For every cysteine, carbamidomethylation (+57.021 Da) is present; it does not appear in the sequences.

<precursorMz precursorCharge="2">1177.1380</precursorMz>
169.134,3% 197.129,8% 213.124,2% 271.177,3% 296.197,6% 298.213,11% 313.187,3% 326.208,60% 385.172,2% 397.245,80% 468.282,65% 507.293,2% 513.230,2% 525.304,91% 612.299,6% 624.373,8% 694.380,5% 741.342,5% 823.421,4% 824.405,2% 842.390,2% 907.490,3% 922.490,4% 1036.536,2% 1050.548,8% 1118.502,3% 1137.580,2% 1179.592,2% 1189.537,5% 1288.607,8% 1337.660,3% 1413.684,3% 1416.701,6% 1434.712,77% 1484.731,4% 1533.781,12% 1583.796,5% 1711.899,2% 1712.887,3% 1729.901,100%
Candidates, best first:
1. (+27.99)-LAIAAGVPVVPGTEGAVETFEAVK | 0.90
Mods: formylation on the N-terminus
Molecular formula: C107H173N25O34
Theoretical neutral mass: 2352.2577 Da
Explained intensity: 91%
Peak assignments: 169.134: int. VP-28, 197.129: int. VP, 213.124: b_2, 296.197: int. VPV, 298.213: a_3, 313.187: int. IAAG, 326.208: b_3, 385.172: int. PGTE, 397.245: b_4, 468.282: b_5, 507.293: b_6-18, 513.230: int. PGTEGA, 525.304: b_6, 624.373: b_7, 694.380: y_6, 823.421: y_7, 922.490: y_8, 1050.548: y_10, 1179.592: y_11, 1337.660: y_13, 1416.701: y_14-18, 1434.712: y_14, 1533.781: y_15, 1711.899: y_17-18, 1712.887: y_17-17, 1729.901: y_17

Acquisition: This one is from Sordaria macrospora. Peptides were generated by digestion with trypsin. Instrument of acquisition: Q Exactive HF. Fragments with a clear isotope pattern were recalculated as singly charged ions.